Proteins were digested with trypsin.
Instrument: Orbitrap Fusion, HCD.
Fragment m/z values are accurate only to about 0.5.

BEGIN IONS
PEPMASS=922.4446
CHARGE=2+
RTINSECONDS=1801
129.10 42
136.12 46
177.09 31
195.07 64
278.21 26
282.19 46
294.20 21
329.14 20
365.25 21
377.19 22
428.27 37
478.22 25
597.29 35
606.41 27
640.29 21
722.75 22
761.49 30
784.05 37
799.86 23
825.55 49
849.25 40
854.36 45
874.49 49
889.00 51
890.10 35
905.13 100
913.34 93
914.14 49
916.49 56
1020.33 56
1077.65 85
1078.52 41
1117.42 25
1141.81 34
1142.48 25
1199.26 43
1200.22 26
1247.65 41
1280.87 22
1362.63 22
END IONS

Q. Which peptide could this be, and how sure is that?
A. GHSLSDGLDEVQKAEMK
Posterior probability: 0.99

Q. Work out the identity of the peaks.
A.
y1-H2O 129.10
b2-H2O 177.09
b2 195.07
y2 278.21
b3 282.19
b4-H2O 377.19
y4 478.22
b6 597.29
y5 606.41
b15++ 784.05
y15++ 825.55
parent-H2O++ 913.34
y9 1077.65
y9 isotope 1078.52
y11 1247.65
y12 1362.63

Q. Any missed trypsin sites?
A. The peptide has 1, after K13.

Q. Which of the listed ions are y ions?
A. y2, y4, y5, y9, y11, y12 and y15.